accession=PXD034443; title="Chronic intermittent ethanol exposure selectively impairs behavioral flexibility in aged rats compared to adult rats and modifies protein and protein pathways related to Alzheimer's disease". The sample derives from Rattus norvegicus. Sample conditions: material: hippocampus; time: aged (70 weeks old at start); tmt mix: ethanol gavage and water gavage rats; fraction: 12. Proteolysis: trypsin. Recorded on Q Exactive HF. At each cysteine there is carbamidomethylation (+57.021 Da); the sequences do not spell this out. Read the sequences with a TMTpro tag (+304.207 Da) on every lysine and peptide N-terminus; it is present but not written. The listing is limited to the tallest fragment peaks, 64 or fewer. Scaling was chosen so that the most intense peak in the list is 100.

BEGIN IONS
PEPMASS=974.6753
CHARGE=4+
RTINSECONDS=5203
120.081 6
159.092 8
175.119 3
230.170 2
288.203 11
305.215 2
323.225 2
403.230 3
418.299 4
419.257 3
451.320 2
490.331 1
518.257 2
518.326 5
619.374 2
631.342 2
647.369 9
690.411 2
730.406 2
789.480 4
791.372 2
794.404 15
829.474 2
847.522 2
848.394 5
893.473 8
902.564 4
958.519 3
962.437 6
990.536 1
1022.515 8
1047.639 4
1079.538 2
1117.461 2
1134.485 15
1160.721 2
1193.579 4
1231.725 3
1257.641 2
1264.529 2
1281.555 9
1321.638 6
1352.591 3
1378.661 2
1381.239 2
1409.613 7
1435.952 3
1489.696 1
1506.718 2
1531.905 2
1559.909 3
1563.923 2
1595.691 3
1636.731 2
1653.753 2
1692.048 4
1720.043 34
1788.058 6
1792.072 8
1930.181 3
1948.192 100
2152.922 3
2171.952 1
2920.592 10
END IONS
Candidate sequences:
1. NVEM(+15.99)VEGNQGQM(+15.99)CINMEWGAFGDNGCLDDIR (confidence 95%)
Formula: C153[13C]7H248N44[15N]2O57S5
Bond coverage: 26 of 30
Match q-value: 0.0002
Organism: Rattus norvegicus
Precursor neutral mass: 3894.672 Da
Peaks accounted for: 120.08 immonium F | 159.09 immonium W | 175.12 y1 | 288.20 y2 | 305.22 cleaved tag | 403.23 y3 | 419.26 b1 | 490.33 a2 | 518.26 y4 | 518.33 b2 | 619.37 a3 | 631.34 y5 | 647.37 b3 | 730.41 b4-CH4SO | 791.37 y6 | 794.40 b4 | 829.47 b5-CH4SO | 848.39 y7 | 893.47 b5 | 958.52 b6-CH4SO | 962.44 y8 | 1022.52 b6 | 1079.54 b7 | 1117.46 y10-NH3 | 1134.49 y10 | 1193.58 b8 | 1257.64 b9-CH4SO | 1264.53 y11-NH3 | 1281.56 y11 | 1321.64 b9 | 1352.59 y12 | 1378.66 b10 | 1409.61 y13 | 1489.70 b11-NH3 | 1506.72 b11 | 1595.69 y14 | 1636.73 b12-NH3 | 1653.75 b12 | 2171.95 b16